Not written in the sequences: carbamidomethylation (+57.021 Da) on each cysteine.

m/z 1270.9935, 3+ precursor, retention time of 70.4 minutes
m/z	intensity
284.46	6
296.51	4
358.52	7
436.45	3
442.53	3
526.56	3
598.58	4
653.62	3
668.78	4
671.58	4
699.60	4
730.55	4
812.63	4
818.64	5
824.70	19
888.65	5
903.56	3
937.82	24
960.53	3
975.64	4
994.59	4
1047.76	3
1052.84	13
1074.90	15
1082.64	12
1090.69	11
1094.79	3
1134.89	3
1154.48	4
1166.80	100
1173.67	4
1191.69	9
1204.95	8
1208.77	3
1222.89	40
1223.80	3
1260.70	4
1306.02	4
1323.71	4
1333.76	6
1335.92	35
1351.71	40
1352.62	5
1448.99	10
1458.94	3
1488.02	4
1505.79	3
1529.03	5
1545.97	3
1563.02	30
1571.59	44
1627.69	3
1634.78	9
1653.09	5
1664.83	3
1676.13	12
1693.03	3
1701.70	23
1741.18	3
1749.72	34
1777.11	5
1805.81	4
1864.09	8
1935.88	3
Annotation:
1166.80 y33+++
1222.89 y11
1335.92 y12
1749.72 y33++
1563.02 y14
937.82 y8
824.70 y7
1052.84 y9
1676.13 y15
1448.99 y13
1204.95 y22++
1864.09 y17
1777.11 y16
1323.71 b26++
1154.48 y21++
668.78 y12++
671.58 b6
598.58 y5
1306.02 y24++
1545.97 y14-NH3
1047.76 y30+++
442.53 y4
653.62 b6-H2O
1223.80 y11 isotope
1664.83 b16
Proposed sequence: LSIPPYPAGFSASDTCPGESTINILGLDLPERPVVK
Confidence in the match: 99%
Mods: only the fixed ones | Calculated monoisotopic mass: 3809.9550 Da | Precursor error: +1.0 ppm | Explained intensity: 57% | Source protein: Fetuin-B (FETUB, A0A6J0V010) | Position in protein: 430-465 | Taxon: Pogona vitticeps | Observed mass: 3809.959 Da

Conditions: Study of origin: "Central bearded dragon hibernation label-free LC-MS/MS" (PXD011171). This one is from Pogona vitticeps. The study profiles transcriptome and proteome changes across the hibernation season in a reptile, the central bearded dragon. Brain, heart and skeletal muscle were taken from three male animals per time point; proteomics compared late hibernation with 2 months post-arousal using label-free quantification. Protein digestion was performed with trypsin. The mass spectrometer was Orbitrap Fusion Lumos. Fragment masses are of low resolution, good to about 0.5 m/z.